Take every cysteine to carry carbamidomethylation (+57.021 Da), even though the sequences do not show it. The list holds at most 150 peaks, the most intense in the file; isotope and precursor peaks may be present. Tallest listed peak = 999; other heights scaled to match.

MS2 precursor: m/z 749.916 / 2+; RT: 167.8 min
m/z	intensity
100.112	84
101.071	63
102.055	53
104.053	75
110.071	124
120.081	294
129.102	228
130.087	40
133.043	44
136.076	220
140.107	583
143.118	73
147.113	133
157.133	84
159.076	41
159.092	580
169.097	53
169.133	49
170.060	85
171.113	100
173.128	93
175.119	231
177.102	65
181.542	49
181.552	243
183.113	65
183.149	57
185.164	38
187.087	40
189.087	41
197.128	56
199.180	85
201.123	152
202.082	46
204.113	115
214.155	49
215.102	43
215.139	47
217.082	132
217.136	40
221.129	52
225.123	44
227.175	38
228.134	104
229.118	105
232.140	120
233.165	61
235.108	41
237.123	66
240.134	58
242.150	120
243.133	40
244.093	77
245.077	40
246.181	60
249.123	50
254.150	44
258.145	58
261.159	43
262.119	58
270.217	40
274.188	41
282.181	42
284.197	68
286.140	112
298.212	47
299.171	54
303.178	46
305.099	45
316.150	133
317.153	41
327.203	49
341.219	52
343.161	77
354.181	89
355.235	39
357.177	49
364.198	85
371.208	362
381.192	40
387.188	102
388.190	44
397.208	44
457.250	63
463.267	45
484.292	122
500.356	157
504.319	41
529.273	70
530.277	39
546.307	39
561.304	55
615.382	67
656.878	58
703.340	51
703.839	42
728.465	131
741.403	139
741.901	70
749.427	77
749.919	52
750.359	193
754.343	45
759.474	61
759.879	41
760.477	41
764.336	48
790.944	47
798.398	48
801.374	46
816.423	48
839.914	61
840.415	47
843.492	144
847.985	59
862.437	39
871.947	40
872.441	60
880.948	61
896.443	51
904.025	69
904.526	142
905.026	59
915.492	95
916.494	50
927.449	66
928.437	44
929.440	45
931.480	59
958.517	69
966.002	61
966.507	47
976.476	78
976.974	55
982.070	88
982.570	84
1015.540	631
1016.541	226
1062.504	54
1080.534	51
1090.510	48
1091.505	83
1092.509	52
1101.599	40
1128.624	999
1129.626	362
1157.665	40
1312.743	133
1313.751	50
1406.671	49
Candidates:
  WK[Propionyl]LGDDIDLIVR (90%)
PTMs: propionylation on K2
Chemical formula: C69H111N17O20
Calculated mass: 1497.8191 Da
Explained intensity: 35%
Backbone bonds with an ion: 10 of 11
Protein: Eukaryotic translation initiation factor 3 subunit D (EIF3D, O15371)
Organism: Homo sapiens
Observed mass: 1497.817 Da
Stretches of unproven order: none
Ions assigned:
175.12,y1
274.19,y2
500.36,y4
615.38,y5
728.47,y6
843.49,y7
958.52,y8
1015.54,y9
1128.62,y10
1312.74,y11
656.88,y11^2+
371.21,b2
484.29,b3
354.18,b2-NH3
754.34,b6-NH3
741.40,p-NH3^2+
749.92,p^2+
286.14,int(LGD)
355.24,int(K[Propionyl]LG)
159.09,Imm-W
741.90,p-NH3^2+ isotope
1016.54,y9 isotope
1129.63,y10 isotope
1313.75,y11 isotope

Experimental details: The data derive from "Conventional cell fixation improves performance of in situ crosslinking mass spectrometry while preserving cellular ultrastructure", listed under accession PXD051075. The study's record names Escherichia coli and Homo sapiens. Experimental condition: strain: A549; material: cells; treatment: 4% formaldehyde fixation; dose: 1 mM labeling reagent; time: 30 min labeling; medium: Ham's F-12K with 10% FBS. Digested with trypsin. Instrument: Orbitrap Eclipse; fragmentation: HCD.